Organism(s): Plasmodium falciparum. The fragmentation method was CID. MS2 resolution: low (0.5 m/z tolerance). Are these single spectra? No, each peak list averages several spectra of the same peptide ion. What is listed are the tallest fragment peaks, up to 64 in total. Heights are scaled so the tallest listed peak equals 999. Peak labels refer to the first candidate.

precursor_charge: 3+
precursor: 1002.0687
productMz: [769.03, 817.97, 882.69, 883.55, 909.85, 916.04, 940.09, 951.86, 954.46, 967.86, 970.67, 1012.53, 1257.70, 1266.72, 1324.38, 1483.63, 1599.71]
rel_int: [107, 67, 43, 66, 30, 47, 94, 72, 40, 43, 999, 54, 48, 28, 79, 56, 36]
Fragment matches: 769.03 b13-H3PO4(2+), 817.97 b13(2+), 940.09 b15(2+), 1483.63 y12
Matches: {"LQEGS(ph)VC(cam)RS(ph)TKDIDEDNYNNEETK": "20%", "LQEGS(ph)VC(cam)RST(ph)KDIDEDNYNNEETK": "10%", "LQEGSVC(cam)RS(ph)T(ph)KDIDEDNYNNEETK": "10%"}
The site of the modification is ambiguous.